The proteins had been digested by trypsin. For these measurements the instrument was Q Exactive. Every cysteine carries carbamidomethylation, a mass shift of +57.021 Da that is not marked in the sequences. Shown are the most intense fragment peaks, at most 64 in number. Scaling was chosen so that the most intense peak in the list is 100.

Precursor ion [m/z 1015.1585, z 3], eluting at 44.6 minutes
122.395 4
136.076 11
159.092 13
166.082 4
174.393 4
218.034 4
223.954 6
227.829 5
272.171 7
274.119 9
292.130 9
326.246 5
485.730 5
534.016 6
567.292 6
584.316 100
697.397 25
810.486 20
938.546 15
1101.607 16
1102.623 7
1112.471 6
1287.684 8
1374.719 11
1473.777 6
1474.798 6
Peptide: VSITCSGSSSNVGNGYVSWYQLIPGSAPR
Match probability: 0.90
Mods: only the fixed ones
Elemental formula: C132H203N37O44S
Theoretical neutral mass: 3042.4505 Da
Error: +1.0 ppm
Explained intensity: 80%
Cleavages seen: 9 of 28
Precursor neutral mass: 3042.454 Da
Matched peaks:
- 136.076: immonium Y
- 159.092: immonium W
- 272.171: y2
- 274.119: internal SW
- 292.130: internal YQ
- 567.292: y6-NH3
- 584.316: y6
- 697.397: y7
- 810.486: y8
- 938.546: y9
- 1101.607: y10
- 1287.684: y11
- 1374.719: y12
- 1473.777: y13